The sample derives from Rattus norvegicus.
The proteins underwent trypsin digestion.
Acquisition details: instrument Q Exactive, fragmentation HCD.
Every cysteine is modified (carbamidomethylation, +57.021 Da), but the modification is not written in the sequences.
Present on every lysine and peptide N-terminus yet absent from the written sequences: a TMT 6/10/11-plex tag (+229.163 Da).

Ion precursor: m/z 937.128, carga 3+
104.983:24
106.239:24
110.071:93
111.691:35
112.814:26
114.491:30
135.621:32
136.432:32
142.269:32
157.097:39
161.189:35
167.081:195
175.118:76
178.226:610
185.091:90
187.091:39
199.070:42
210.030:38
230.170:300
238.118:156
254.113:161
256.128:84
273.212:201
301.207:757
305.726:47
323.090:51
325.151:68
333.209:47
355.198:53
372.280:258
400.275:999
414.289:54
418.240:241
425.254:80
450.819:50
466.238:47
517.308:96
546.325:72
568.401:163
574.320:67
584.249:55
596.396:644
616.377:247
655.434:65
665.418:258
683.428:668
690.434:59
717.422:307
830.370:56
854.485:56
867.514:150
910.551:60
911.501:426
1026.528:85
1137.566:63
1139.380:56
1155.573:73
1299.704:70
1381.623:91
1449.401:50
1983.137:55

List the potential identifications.
AVPVSPSAVEEDEDEDGHTVVATAR
Probability: 0.99

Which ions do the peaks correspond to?
175.118,y1
418.240,y4
517.308,y5
616.377,y6
717.422,y7
854.485,y8
911.501,y9
1026.528,y10
1155.573,y11
301.207,b1
400.275,b2
596.396,b4
683.428,b5
867.514,b7
1137.566,y11-H2O
1381.623,y13-H2O
665.418,b5-H2O
273.212,a1
372.280,a2
568.401,a4
655.434,a5
157.097,internal-SP-CO
167.081,internal-SP-H2O
185.091,internal-SP
238.118,internal-PSA-H2O
256.128,internal-PSA
355.198,internal-PSAV
110.071,immonium H
230.170,tag ion

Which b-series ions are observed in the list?
b1, b2, b4, b5 and b7.

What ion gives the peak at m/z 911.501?
The annotation at m/z 911.501 is y9, which stands for the last 9 residues (GHTVVATAR), charge 1+.

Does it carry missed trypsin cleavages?
Count: 0.